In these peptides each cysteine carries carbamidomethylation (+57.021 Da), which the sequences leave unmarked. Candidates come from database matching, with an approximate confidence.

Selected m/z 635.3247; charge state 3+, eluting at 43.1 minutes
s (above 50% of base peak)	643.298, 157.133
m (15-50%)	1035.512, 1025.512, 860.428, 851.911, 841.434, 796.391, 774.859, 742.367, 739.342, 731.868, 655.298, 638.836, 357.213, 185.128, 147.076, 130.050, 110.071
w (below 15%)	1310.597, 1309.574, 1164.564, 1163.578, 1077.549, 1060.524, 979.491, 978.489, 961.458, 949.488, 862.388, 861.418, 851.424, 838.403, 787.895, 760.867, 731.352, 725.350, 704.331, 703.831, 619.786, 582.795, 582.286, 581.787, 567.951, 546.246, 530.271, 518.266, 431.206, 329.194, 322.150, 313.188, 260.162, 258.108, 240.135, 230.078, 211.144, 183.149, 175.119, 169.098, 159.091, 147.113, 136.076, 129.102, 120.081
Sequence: AIQEWLQGHVVPGCPGR
Posterior probability: 99%
Not ruled out: n/a
PTMs: only the fixed ones
Formula: C84H130N26O23S
Precursor mass error: -0.0 ppm
Intensity explained: 58%
Observed mass: 1902.952 Da
Stretches of unproven order: A1-I2, G13-C14, P15-G16
Peak identities: 175.12 = y1, 329.19 = y3, 546.25 = y5, 643.30 = y6, 322.15 = y6^2+, 742.37 = y7, 841.43 = y8, 978.49 = y9, 1035.51 = y10, 518.27 = y10^2+, 1163.58 = y11, 582.29 = y11^2+, 638.84 = y12^2+, 731.87 = y13^2+, 796.39 = y14^2+, 860.43 = y15^2+, 185.13 = b2, 313.19 = b3, 725.35 = y7-17, 961.46 = y9-17, 787.90 = y14-17^2+, 851.91 = y15-17^2+, 851.42 = b7-18, 157.13 = a2, 258.11 = QE internal, 110.07 = Imm-H, 159.09 = Imm-W, 979.49 = y9 13C

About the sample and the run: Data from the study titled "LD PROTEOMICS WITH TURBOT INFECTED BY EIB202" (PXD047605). Species of origin: Scophthalmus maximus. Sample details: material: liver lipid droplets; time: 48 hours post-injection; treatment: PBS injection (control). The proteins had been digested by trypsin. Acquired on Q Exactive HF with HCD.